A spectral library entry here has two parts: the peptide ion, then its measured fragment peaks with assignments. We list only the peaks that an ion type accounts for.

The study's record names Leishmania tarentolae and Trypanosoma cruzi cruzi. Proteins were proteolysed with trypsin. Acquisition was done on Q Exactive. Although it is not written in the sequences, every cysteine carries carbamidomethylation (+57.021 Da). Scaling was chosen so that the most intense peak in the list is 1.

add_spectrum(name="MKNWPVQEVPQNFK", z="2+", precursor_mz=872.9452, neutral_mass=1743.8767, ions={
    129.10: (0.54, "y1-H2O+"),
    159.09: (0.09, "imm W"),
    226.12: (0.08, "internal-PQ"),
    260.14: (0.30, "b2+"),
    273.13: (0.17, "internal-NW-CO"),
    294.18: (0.10, "y2+"),
    301.13: (0.13, "internal-NW"),
    325.19: (0.13, "internal-PVQ"),
    340.16: (0.13, "internal-PQN"),
    374.19: (0.40, "b3+"),
    408.22: (0.10, "y3+"),
    454.23: (0.08, "internal-PVQE"),
    487.23: (0.09, "internal-PQNF"),
    532.27: (0.14, "a4+"),
    536.27: (0.06, "y4+"),
    553.30: (0.11, "internal-PVQEV"),
    560.26: (0.20, "b4+"),
    633.34: (1.00, "y5+"),
    732.40: (0.13, "y6+"),
    989.50: (0.13, "y8+"),
    1112.56: (0.09, "b9+"),
    1185.62: (0.55, "y10+"),
    1371.70: (0.12, "y11+")
})
Assignment confidence: 99%

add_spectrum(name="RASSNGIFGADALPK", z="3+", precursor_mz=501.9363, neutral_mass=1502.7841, ions={
    120.08: (1.00, "imm F"),
    129.10: (0.41, "y1-H2O+"),
    130.09: (0.02, "y1-NH3+"),
    147.11: (0.06, "y1+"),
    205.10: (0.07, "internal-FG"),
    226.16: (0.05, "y2-H2O+"),
    244.09: (0.03, "internal-GAD"),
    244.17: (0.42, "y2+"),
    315.13: (0.07, "internal-GADA"),
    315.18: (0.02, "b3+"),
    357.25: (0.04, "y3+"),
    402.21: (0.04, "b4+"),
    428.29: (0.06, "y4+"),
    516.25: (0.03, "b5+"),
    530.25: (0.05, "b11-NH3++"),
    543.32: (0.05, "y5+"),
    545.28: (0.13, "a6+"),
    555.27: (0.03, "b6-H2O+"),
    573.27: (0.83, "b6+"),
    614.35: (0.07, "y6+"),
    658.36: (0.21, "a7+"),
    671.37: (0.21, "y7+"),
    686.36: (0.25, "b7+"),
    818.44: (0.20, "y8+")
})
Assignment confidence: 99%

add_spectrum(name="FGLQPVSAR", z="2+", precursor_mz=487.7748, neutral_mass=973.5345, ions={
    70.07: (0.08, "imm P"),
    72.08: (0.07, "imm V"),
    84.04: (0.08, "imm Q-NH3"),
    86.10: (0.56, "imm L/I"),
    101.07: (0.18, "imm Q"),
    120.08: (0.32, "imm F"),
    143.12: (0.04, "internal-GL-CO"),
    171.11: (0.06, "internal-GL"),
    175.12: (0.10, "y1+"),
    177.10: (0.06, "a2+"),
    205.10: (0.19, "b2+"),
    242.15: (0.09, "internal-LQ"),
    246.15: (0.03, "y2+"),
    265.16: (0.02, "y5++"),
    284.16: (0.02, "internal-PVS"),
    299.17: (0.04, "internal-GLQ"),
    316.16: (0.03, "y3-NH3+"),
    318.18: (0.12, "b3+"),
    320.18: (0.08, "y6-H2O++"),
    333.19: (0.07, "y3+"),
    432.25: (0.04, "y4+"),
    512.28: (0.04, "y5-NH3+"),
    529.31: (1.00, "y5+"),
    639.36: (0.03, "y6-H2O+"),
    640.33: (0.04, "y6-NH3+"),
    657.36: (0.16, "y6+"),
    770.45: (0.03, "y7+"),
    827.47: (0.12, "y8+")
})
Assignment confidence: 99%